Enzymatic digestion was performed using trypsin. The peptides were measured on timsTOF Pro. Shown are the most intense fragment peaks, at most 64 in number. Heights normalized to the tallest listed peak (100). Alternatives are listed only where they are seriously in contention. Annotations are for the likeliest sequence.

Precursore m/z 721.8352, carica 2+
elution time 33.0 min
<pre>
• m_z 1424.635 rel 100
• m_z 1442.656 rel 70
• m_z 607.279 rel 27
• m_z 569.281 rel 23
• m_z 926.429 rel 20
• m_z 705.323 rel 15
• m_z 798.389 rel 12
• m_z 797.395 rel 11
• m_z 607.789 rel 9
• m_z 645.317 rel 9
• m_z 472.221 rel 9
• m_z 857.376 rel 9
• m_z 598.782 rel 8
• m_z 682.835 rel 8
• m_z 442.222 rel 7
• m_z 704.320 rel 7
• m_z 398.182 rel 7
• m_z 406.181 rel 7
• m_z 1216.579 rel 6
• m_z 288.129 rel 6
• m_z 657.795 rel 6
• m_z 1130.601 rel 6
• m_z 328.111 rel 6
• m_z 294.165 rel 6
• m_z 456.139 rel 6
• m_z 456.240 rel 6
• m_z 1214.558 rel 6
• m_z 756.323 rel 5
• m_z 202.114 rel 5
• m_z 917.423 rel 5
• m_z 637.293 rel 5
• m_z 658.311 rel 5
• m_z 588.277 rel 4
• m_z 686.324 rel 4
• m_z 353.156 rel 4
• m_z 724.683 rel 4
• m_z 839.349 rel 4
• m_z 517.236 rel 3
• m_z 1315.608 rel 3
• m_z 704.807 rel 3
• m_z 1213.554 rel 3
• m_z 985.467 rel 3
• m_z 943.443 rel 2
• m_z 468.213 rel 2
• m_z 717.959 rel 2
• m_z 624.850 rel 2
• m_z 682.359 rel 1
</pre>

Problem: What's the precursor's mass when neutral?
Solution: By the relation M = (m/z − 1.00728) × 2, M is 1441.656 Da.

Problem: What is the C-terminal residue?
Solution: Arginine, i.e. R.

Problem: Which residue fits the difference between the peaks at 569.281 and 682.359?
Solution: It works out to 113.078, which fits leucine or isoleucine (L/I) (residue mass 113.084).

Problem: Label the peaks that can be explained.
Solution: a2 = 202.114 | y2-18 = 294.165 | b3-18 = 398.182 | b4 = 517.236 | y4 = 569.281 | y9-17^2 = 598.782 | y9^2 = 607.279 | y10^2 = 657.795 | y5 = 682.359 | y6 = 797.395 | b7-17 = 857.376 | y7 = 926.429 | y9 = 1213.554 | p = 1442.656

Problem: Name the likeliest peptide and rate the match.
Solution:
* QTWTEDLQEHR [99%]

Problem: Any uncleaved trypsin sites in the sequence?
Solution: No missed cleavages.